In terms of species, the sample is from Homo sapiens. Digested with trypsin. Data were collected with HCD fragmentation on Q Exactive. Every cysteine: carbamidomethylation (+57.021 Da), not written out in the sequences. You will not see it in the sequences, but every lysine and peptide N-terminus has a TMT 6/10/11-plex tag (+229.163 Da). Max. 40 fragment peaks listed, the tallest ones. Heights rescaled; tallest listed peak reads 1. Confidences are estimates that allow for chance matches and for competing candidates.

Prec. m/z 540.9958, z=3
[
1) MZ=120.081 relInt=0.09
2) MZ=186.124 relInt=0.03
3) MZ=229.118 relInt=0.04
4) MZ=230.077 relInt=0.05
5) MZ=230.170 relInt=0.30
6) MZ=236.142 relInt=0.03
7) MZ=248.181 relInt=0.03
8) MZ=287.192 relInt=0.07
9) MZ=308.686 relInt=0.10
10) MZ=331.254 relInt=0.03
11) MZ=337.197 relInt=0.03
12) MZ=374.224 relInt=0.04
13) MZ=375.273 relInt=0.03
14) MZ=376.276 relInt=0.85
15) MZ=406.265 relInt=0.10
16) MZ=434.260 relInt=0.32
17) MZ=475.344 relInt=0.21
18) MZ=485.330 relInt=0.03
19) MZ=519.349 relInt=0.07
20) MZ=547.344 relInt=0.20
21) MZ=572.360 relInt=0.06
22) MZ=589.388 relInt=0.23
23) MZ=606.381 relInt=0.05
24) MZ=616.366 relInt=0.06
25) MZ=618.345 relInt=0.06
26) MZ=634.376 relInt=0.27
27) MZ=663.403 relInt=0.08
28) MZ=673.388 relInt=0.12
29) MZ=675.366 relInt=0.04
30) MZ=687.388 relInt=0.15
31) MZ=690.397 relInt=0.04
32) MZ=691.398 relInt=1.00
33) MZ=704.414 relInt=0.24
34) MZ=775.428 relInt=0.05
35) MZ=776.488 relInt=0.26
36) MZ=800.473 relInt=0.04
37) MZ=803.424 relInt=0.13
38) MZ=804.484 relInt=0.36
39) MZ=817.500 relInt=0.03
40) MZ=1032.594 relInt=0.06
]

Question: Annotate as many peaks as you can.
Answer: 376.276: y1 +K, 475.344: y2 +V, 589.388: y3 +N, 704.414: y4 +D, 817.500: y5 +L, 287.192: b1 +G, 434.260: b2 +F, 547.344: b3 +L, 634.376: b4 +S, 691.398: b5 +G, 804.484: b6 +L, 1032.594: b8 +LD, 572.360: y3-17, 687.388: y4-17, 800.473: y5-17, 616.366: b4-18, 673.388: b5-18, 406.265: a2, 519.349: a3, 606.381: a4, 663.403: a5, 776.488: a6, 229.118: int(LD), 230.077: int(DN), 120.081: Imm-F, 230.170: whole tag

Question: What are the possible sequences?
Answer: GFLSGLLDNVK 0.99

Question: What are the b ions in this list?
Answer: b1, b2, b3, b4, b5, b6 and b8.

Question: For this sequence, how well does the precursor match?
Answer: From the calculated m/z, 540.9957, an error of +0.2 ppm follows.

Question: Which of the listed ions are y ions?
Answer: y1, y2, y3, y4 and y5.

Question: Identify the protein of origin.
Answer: Mitochondrial import inner membrane translocase subunit TIM44 (TIMM44, O43615), residues 58 to 68.